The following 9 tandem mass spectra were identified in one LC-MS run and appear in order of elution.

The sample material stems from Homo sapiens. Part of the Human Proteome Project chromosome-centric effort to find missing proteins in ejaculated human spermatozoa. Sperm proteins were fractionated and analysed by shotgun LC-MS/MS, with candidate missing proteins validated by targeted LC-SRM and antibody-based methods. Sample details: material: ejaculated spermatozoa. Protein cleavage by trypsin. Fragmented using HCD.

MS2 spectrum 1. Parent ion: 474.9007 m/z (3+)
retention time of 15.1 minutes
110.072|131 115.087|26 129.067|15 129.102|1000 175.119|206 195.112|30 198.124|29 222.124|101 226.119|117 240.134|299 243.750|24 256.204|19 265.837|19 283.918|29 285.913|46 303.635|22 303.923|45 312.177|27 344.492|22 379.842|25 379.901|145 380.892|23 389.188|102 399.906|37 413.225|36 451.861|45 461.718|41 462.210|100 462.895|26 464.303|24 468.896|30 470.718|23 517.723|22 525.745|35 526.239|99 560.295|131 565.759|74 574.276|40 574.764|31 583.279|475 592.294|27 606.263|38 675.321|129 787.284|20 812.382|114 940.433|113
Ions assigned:
y1 +R: 175.119
y2 +H: 312.177
y3 +T: 413.225
y4 +F: 560.295
y5 +N[+0.9840]: 675.321
y6 +H: 812.382
y7 +Q: 940.433
y7 2+: 470.718
y9 2+ +PQ: 583.279
y9 3+: 389.188
y7-H2O 2+: 461.718
y7-NH3 2+: 462.210
y8-H2O 2+: 525.745
y8-NH3 2+: 526.239
y9-H2O 2+: 574.276
y9-NH3 2+: 574.764
b2-H2O: 240.134
precursor-H2O 3+: 468.896
internal PQ-CO: 198.124
internal PQ: 226.119
internal PQQHN[+0.9840]: 606.263
immonium H: 110.072
Best candidate: EKPQQHN[+0.9840]FTHR (secure, 99%)
Precursor neutral mass: 1421.680 Da

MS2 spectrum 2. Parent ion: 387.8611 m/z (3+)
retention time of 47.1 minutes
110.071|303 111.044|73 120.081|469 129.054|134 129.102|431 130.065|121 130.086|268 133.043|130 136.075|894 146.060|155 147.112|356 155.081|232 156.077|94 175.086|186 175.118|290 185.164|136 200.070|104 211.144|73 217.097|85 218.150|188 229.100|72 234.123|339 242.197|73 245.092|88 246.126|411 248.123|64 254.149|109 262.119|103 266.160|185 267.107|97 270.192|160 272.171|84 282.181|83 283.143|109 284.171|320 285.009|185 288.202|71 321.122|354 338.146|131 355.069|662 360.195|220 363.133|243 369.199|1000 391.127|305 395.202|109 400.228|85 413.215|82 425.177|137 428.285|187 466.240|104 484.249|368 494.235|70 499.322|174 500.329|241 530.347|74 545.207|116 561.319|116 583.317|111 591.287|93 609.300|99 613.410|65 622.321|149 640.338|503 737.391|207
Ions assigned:
y1 +K: 147.112
y2 +H: 284.171
y3 +E: 413.215
y4 +A: 484.249
y5 +V: 583.317
y6 +G: 640.338
y7 +P: 737.391
y7 2+: 369.199
b2 +NF: 262.119
b3 +Y: 425.177
y1-H2O: 129.102
y1-NH3: 130.086
y2-H2O: 266.160
y3-H2O: 395.202
y4-H2O: 466.240
y7-H2O 2+: 360.195
b2-NH3: 245.092
a2: 234.123
internal PG: 155.081
internal PGV: 254.149
internal EH: 267.107
internal AEH: 338.146
internal PGVAEH: 591.287
immonium H: 110.071
immonium F: 120.081
immonium Y: 136.075
Best candidate: NFYPGVAEHK (secure, 99%)
Precursor neutral mass: 1160.561 Da

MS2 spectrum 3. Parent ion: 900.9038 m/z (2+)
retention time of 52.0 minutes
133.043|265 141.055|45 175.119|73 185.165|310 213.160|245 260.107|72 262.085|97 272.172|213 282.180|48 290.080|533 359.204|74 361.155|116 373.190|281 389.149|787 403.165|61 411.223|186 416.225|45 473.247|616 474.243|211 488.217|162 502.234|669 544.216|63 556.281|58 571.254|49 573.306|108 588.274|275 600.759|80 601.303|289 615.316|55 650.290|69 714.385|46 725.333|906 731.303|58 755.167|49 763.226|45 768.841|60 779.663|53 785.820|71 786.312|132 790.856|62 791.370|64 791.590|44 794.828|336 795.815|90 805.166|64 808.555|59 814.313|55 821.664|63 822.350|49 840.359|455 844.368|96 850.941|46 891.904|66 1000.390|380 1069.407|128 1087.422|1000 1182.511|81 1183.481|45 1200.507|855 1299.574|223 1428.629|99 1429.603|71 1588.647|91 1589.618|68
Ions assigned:
y1 +R: 175.119
y2 +P: 272.172
y3 +S: 359.204
y4 +G: 416.225
y5 +G: 473.247
y6 +N[+0.9840]: 588.274
y7 +H: 725.333
y8 +D: 840.359
y9 +C[+57.0215]: 1000.390
y10 +S: 1087.422
y10 2+: 544.216
y11 +L: 1200.507
y11 2+: 600.759
y12 +V: 1299.574
y12 2+: 650.290
y13 +E: 1428.629
y14 +C[+57.0215]: 1588.647
y14 2+: 794.828
y15 2+ +V: 844.368
b2 +IV: 213.160
b3 +C[+57.0215]: 373.190
b4 +E: 502.234
b5 +V: 601.303
b6 +L: 714.385
y8-H2O: 822.350
y10-H2O: 1069.407
y11-NH3: 1183.481
y14-H2O 2+: 785.820
y14-NH3 2+: 786.312
a2: 185.165
a5: 573.306
precursor-H2O 2+: 891.904
internal VC[+57.0215]: 260.107
internal C[+57.0215]E-CO: 262.085
internal C[+57.0215]E: 290.080
internal LSC[+57.0215]: 361.155
internal VC[+57.0215]E: 389.149
internal VC[+57.0215]EV: 488.217
immonium C(cam): 133.043
Best candidate: IVC[+57.0215]EVLSC[+57.0215]DHN[+0.9840]GGSPR (secure, 99%)
Precursor neutral mass: 1799.793 Da

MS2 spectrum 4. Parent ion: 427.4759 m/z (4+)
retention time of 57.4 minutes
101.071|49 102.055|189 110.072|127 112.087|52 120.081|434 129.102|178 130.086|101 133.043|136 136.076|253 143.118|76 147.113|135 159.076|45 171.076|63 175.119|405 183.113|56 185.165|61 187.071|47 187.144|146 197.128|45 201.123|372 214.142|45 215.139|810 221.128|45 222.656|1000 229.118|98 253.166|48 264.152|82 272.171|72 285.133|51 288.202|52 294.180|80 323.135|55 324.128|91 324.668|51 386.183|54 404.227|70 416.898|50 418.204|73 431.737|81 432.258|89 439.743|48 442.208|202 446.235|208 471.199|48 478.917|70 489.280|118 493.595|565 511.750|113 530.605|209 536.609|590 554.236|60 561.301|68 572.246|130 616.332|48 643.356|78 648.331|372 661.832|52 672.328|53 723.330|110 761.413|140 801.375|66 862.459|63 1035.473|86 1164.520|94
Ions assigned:
y1 +R: 175.119
y3 2+ +LR: 222.656
y6 2+ +FTD: 404.227
y7 2+ +A: 439.743
y8 2+ +V: 489.280
y10 3+ +RD: 416.898
y12 3+ +TE: 493.595
y13 3+ +E: 536.609
b2 +VE: 229.118
y3-NH3 2+: 214.142
y5-NH3: 643.356
y10-NH3 2+: 616.332
b8-NH3 2+: 442.208
a2: 201.123
immonium E: 102.055
immonium R-NH3: 112.087
immonium F: 120.081
Best candidate: VETERDVAFTDLRR (secure, 99%)
Precursor neutral mass: 1705.874 Da

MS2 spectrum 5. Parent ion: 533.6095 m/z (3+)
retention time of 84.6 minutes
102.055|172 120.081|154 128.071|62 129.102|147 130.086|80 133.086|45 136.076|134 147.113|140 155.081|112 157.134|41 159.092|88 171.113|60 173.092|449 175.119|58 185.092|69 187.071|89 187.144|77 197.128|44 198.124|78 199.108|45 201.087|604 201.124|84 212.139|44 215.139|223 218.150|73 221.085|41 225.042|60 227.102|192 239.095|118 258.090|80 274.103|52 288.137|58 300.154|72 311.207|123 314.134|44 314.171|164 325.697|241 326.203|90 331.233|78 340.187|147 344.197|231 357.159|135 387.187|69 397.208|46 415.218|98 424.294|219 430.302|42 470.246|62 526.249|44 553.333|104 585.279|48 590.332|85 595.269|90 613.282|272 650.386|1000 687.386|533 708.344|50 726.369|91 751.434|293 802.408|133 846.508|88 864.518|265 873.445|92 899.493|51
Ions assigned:
y1 +K: 147.113
y2 +A: 218.150
y3 +L: 331.233
y4 +V: 430.302
y5 +C[+57.0215]: 590.332
y6 +P: 687.386
y6 2+: 344.197
y7 +D: 802.408
y8 +A: 873.445
b2 +LG: 171.113
b3 +E: 300.154
b4 +S: 387.187
b6 +PE: 613.282
b7 +L: 726.369
y1-H2O: 129.102
y1-NH3: 130.086
y2-NH3: 201.124
b6-H2O: 595.269
internal GES: 274.103
internal ESP: 314.134
internal ELA: 314.171
internal PEL: 340.187
internal PC[+57.0215]V: 357.159
internal LADP: 397.208
internal PC[+57.0215]VL: 470.246
internal PELAD: 526.249
immonium E: 102.055
Best candidate: LGESPELADPC[+57.0215]VLAK (secure, 99%)
Precursor neutral mass: 1597.807 Da

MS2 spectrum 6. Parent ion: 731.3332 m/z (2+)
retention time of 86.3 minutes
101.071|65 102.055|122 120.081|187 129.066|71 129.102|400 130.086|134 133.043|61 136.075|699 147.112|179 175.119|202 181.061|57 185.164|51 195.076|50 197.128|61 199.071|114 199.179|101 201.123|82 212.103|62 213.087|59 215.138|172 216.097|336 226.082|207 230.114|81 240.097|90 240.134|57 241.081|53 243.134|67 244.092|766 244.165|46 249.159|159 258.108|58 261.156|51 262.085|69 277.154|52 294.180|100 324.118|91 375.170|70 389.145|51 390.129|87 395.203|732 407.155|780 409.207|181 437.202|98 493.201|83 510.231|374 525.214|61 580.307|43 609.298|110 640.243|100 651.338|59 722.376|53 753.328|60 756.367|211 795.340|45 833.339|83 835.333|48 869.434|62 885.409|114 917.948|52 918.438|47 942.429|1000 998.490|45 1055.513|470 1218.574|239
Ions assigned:
y1 +R: 175.119
y3 +GY: 395.203
y4 +N[+0.9840]: 510.231
y5 +V: 609.298
y6 +F: 756.367
y7 +E: 885.409
y8 +G: 942.429
y9 +I: 1055.513
y10 +Y: 1218.574
b2 +NE: 244.092
b3 +Y: 407.155
y4-NH3: 493.201
b2-H2O: 226.082
b3-H2O: 389.145
b3-NH3: 390.129
a2: 216.097
internal YI-CO: 249.159
internal YI: 277.154
immonium E: 102.055
immonium F: 120.081
immonium Y: 136.075
Best candidate: NEYIGEFVN[+0.9840]GYR (secure, 99%)
Precursor neutral mass: 1460.652 Da

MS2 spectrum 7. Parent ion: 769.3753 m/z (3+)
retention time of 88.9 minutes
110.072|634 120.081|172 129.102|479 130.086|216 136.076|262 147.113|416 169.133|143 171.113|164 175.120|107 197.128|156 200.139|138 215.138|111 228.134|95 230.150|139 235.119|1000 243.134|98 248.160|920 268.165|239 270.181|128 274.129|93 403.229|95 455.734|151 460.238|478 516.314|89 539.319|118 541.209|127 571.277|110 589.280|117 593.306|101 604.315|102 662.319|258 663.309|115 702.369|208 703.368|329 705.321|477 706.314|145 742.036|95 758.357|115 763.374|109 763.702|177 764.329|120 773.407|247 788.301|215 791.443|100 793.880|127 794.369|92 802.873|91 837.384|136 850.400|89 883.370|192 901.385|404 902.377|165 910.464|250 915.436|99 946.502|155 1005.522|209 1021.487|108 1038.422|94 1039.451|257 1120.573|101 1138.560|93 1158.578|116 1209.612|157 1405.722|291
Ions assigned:
y1 +K: 147.113
y2 +T: 248.160
y4 +PD: 460.238
y5 +E: 589.280
y6 +I: 702.369
y7 +A: 773.407
y8 +H: 910.464
y8 2+: 455.734
y10 +VE: 1138.560
y11 +A: 1209.612
y13 +PV: 1405.722
y13 2+: 703.368
b2 +HP: 235.119
b7: 788.301
b8 +I: 901.385
b15 2+: 802.873
y1-H2O: 129.102
y1-NH3: 130.086
y2-H2O: 230.150
y5-H2O: 571.277
y9-H2O: 1021.487
y10-H2O: 1120.573
b3-H2O: 274.129
b8-CH4SO: 837.384
b8-H2O: 883.370
b14-H2O 2+: 758.357
b15-H2O 2+: 793.880
precursor-H2O 3+: 763.374
precursor-NH3 3+: 763.702
internal PV-CO: 169.133
internal VA: 171.113
internal PV: 197.128
internal IE-CO: 215.138
internal IE: 243.134
internal PVA: 268.165
internal VAV: 270.181
immonium H: 110.072
immonium Y: 136.076
Best candidate: HPGM[+15.9949]ADYIPVAVEHAIEPDTK (secure, 99%)
Precursor neutral mass: 2305.104 Da

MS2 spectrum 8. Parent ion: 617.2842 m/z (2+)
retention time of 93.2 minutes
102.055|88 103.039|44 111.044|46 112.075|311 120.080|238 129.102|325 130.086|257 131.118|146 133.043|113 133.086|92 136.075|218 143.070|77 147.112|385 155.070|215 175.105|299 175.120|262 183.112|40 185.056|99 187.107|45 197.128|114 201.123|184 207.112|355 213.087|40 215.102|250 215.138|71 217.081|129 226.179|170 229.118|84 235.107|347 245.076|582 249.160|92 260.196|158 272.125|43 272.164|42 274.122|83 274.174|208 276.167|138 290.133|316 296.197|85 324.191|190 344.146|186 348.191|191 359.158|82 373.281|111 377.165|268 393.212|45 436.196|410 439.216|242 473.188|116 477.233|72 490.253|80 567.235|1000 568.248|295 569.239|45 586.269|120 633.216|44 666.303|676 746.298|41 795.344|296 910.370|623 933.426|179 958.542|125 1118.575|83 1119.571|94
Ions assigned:
y1 +R: 175.120
y2 +T: 276.167
y3 +C[+57.0215]: 436.196
y4 +M: 567.235
y5 +V: 666.303
y6 +E: 795.344
y7 +D: 910.370
b3 +[-17.0265]-QLV: 324.191
b4 +D: 439.216
b2-H2O: 207.112
a2: 197.128
a3: 296.197
internal VDE: 344.146
immonium E: 102.055
immonium C(cam): 133.043
Best candidate: [-17.0265]-QLVDEVMC[+57.0215]TR (secure, 99%)
Precursor neutral mass: 1232.554 Da

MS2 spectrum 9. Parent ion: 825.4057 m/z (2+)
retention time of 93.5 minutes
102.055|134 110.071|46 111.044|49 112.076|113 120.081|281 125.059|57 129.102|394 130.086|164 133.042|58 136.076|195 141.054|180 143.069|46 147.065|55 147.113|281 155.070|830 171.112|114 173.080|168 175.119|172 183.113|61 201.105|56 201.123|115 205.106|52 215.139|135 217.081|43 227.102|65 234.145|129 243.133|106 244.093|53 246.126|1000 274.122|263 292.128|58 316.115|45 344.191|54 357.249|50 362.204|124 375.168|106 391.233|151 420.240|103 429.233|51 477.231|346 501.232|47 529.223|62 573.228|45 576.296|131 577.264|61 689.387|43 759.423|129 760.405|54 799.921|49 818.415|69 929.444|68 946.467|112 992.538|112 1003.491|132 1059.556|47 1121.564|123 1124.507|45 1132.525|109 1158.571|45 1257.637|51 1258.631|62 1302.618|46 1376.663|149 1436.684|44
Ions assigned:
y1 +K: 147.113
y2 +S: 234.145
y3 +Q: 362.204
y4 +N[+0.9840]: 477.231
y5 +V: 576.296
y6 +L: 689.387
y7 +E: 818.415
y8 +Q: 946.467
y9 +L: 1059.556
y12 +TDT: 1376.663
b2 +C[+57.0215]I: 274.122
b3 +T: 375.168
y1-H2O: 129.102
y1-NH3: 130.086
y3-H2O: 344.191
y8-NH3: 929.444
y11-H2O: 1257.637
y11-NH3: 1258.631
b5-H2O: 573.228
a1: 133.042
a2: 246.126
immonium E: 102.055
Best candidate: C[+57.0215]ITDTLQELVN[+0.9840]QSK (secure, 98%)
Precursor neutral mass: 1648.797 Da